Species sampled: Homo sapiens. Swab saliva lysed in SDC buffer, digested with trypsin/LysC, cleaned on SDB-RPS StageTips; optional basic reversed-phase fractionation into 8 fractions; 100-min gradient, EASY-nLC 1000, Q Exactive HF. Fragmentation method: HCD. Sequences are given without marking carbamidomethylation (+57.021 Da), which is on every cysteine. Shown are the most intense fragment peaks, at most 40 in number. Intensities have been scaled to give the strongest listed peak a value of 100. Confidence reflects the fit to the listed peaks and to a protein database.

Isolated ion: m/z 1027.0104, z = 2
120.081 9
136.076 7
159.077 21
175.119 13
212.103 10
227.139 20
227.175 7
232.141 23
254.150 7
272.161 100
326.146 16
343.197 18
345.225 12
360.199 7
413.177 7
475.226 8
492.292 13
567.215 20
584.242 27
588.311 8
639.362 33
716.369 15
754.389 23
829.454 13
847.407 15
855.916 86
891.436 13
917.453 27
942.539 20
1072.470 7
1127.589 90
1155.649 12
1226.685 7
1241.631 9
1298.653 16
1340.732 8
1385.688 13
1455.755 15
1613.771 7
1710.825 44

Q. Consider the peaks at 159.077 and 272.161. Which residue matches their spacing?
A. Difference 113.084, in line with leucine or isoleucine (L/I) (residue mass 113.084).

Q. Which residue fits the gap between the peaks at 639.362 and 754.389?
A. The residue matching the gap of 115.027 is aspartate (D), residue mass 115.027.

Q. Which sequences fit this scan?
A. SALAPGGNSGNPIYDFFLGR (99%)

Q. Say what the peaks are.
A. {"120.081": "imm F", "136.076": "imm Y", "159.077": "b2", "175.119": "y1", "212.103": "int NP", "232.141": "y2", "254.150": "b3-H2O", "272.161": "b3", "326.146": "int PGGN", "343.197": "b4", "345.225": "y3", "413.177": "int PGGNS", "492.292": "y4", "639.362": "y5", "754.389": "y6", "847.407": "y16-NH3++", "855.916": "y16++", "891.436": "y17++", "917.453": "y7", "1127.589": "y9", "1241.631": "y10", "1298.653": "y11", "1385.688": "y12", "1613.771": "y15", "1710.825": "y16"}

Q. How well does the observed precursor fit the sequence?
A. The mass error is -0.1 ppm, as the calculated m/z is 1027.0105.

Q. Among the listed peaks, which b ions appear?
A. b2, b3 and b4.

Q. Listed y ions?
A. y1, y2, y3, y4, y5, y6, y7, y9, y10, y11, y12, y15, y16 and y17.